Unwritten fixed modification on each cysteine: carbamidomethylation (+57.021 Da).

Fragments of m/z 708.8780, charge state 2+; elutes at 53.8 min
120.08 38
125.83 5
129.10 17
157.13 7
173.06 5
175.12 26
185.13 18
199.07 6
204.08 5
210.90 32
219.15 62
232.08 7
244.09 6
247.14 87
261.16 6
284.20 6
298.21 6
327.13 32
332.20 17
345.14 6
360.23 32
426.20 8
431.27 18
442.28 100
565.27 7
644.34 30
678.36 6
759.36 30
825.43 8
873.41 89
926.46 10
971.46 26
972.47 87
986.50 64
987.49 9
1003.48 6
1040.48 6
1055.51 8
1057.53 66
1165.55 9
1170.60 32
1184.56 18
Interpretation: VFLALNDSDPVAR, probability 99%
Modifications: none
Elemental formula: C63H101N17O20
Precursor mass error: +0.4 ppm
Share of listed intensity explained: 69%
Cleavages seen: 8 of 12
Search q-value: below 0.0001
Order taken from the database: V1-F2, S8-D9, P10-A12
Assignments:
- y4, 442.28
- y8, 873.41
- b2, 247.14
- y10, 1057.53
- y9, 986.50
- a2, 219.15
- imm(F), 120.08
- y11, 1170.60
- b3, 360.23
- y6, 644.34
- y7, 759.36
- y1, 175.12
- int LA, 185.13
- b4, 431.27
- int FLA, 332.20
- b10-NH3, 1055.51
- int LA-CO, 157.13
- int FL, 261.16
- int LAL, 298.21

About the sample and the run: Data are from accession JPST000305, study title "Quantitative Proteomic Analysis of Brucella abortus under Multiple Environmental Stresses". In terms of species, the sample is from Brucella abortus. The sample: strain: 104-M; material: cells. The digest was prepared with trypsin. Data were collected on Q Exactive.